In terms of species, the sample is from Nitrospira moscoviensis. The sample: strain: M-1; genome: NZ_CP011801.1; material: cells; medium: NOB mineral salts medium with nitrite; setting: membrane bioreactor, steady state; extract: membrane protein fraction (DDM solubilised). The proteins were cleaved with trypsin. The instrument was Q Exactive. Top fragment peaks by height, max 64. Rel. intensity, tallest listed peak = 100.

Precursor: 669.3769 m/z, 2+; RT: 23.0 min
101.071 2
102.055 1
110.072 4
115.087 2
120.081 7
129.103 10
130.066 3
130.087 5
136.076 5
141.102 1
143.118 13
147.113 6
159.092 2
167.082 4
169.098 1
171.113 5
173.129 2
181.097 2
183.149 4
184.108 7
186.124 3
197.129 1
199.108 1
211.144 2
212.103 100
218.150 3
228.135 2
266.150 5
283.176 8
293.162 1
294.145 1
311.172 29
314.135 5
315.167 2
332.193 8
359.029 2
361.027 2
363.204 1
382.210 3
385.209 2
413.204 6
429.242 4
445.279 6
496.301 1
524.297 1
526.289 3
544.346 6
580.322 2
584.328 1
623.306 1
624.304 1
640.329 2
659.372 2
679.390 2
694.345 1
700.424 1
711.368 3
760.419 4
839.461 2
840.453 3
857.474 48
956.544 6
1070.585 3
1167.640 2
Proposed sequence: AVPNVPTDVLNAK (almost certain, 99%)
Modified residues: none
Formula: C59H100N16O19
Calculated monoisotopic mass: 1336.7351 Da
Bond coverage: 11 of 12
Source protein: Putative TonB-dependent receptor (NITMOv2_0554, A0A0K2G7T3)
Residues: 677-689
Organism: Nitrospira moscoviensis
Order taken from the database: A1-V2
Labelled peaks: [(129.103, "y1-H2O"), (130.087, "y1-NH3"), (143.118, "a2"), (147.113, "y1"), (171.113, "b2"), (218.150, "y2"), (311.172, "internal VPN"), (314.135, "internal PTD"), (315.167, "y3-NH3"), (332.193, "y3"), (382.210, "b4"), (413.204, "internal VPTD"), (429.242, "y8 2+"), (445.279, "y4"), (526.289, "internal PTDVL"), (544.346, "y5"), (584.328, "y11 2+"), (624.304, "internal PNVPTD"), (640.329, "internal PTDVLN"), (659.372, "y6"), (760.419, "y7"), (839.461, "y8-H2O"), (840.453, "y8-NH3"), (857.474, "y8"), (956.544, "y9"), (1070.585, "y10"), (1167.640, "y11")]